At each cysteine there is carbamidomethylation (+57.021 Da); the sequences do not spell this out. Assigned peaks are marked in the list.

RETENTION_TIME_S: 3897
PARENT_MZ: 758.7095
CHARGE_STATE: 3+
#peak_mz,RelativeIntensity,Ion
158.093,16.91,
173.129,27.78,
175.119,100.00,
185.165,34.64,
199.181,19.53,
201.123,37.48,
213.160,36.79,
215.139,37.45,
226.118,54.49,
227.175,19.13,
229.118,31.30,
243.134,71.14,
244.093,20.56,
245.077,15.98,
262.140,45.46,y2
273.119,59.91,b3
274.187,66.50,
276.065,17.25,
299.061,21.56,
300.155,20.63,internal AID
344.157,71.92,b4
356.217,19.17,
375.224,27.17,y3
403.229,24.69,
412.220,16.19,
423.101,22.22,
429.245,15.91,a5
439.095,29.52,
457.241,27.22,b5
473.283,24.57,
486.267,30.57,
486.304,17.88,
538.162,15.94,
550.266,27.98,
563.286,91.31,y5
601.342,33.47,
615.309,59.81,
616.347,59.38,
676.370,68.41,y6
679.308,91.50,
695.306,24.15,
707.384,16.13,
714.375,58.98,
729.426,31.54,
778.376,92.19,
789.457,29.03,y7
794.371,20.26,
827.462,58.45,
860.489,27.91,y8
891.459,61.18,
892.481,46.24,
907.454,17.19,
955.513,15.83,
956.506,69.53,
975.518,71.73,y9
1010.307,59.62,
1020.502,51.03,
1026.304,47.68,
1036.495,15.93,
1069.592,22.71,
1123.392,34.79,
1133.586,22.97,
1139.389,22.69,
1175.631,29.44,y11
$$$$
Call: SGQAIDGMGGPQSIDAILGMLDK
Estimated confidence: very strong, 99%
Monoisotopic mass: 2273.1032 Da; Error: +1.5 ppm; Explained intensity: 24%; Bonds covered: 11 of 22; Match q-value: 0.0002; Protein match: Thioredoxin (VSAL_I0804, B6EHI9); Neutral mass: 2273.107 Da

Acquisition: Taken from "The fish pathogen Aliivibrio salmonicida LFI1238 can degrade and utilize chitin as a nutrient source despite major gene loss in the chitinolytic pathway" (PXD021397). Sample origin: Aliivibrio salmonicida LFI1238. Sample details: strain: LFI1238; medium: minimal medium with 1% beta-chitin as sole carbon source; time: mid-exponential phase. Enzymatic digestion was performed using trypsin. The measurements used Q Exactive as the mass spectrometer and HCD for fragmentation.